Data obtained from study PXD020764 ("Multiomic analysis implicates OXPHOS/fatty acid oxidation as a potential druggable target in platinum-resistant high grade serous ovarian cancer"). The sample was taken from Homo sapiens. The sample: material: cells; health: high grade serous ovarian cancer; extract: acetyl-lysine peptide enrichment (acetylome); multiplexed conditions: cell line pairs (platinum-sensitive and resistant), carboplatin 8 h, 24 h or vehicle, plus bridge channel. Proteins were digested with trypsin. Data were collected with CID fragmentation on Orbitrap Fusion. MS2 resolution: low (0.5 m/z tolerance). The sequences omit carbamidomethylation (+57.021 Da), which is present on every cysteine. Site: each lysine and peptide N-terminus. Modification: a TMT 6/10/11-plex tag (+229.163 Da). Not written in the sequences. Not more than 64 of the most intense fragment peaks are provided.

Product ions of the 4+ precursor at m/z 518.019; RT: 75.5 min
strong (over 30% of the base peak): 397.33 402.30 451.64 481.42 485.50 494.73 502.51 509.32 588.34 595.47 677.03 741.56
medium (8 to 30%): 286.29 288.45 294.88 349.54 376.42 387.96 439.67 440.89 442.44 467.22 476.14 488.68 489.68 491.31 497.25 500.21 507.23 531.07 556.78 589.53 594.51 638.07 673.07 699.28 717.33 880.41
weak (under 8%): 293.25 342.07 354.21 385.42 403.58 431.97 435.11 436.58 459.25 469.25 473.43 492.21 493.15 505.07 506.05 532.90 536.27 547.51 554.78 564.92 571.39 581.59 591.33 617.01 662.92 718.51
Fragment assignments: 402.30 = y3 +NLR, 717.33 = y5 +EW, 880.41 = y6 +Y, 440.89 = y6²⁺, 554.78 = y8²⁺ +VE, 673.07 = y10²⁺ +VH, 491.31 = b2 +FN, 481.42 = b6²⁺, 531.07 = b7²⁺ +V, 595.47 = b8²⁺ +E, 397.33 = b8³⁺, 677.03 = b9²⁺ +Y, 451.64 = b9³⁺, 294.88 = y4²⁺ or b3²⁺, 494.73 = y11³⁺ or b10³⁺, 588.34 = y4 or b3, 741.56 = y11²⁺ or b10²⁺, 718.51 = y5 isotope
Candidate sequences:
1) FNPHVHVEYEWNLR [0.99]
Mods: only the fixed ones
Monoisotopic mass: 2068.0482 Da
Intensity explained: 58%
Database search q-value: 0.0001
From protein: Arf-GAP with SH3 domain, ANK repeat and PH domain-containing protein 1 (ASAP1, Q9ULH1)
Taxon: Homo sapiens
Precursor neutral mass: 2068.047 Da
Order not fixed by the main ion series: F1-N2, P3-H4, V5-H6, E10-W11, N12-R14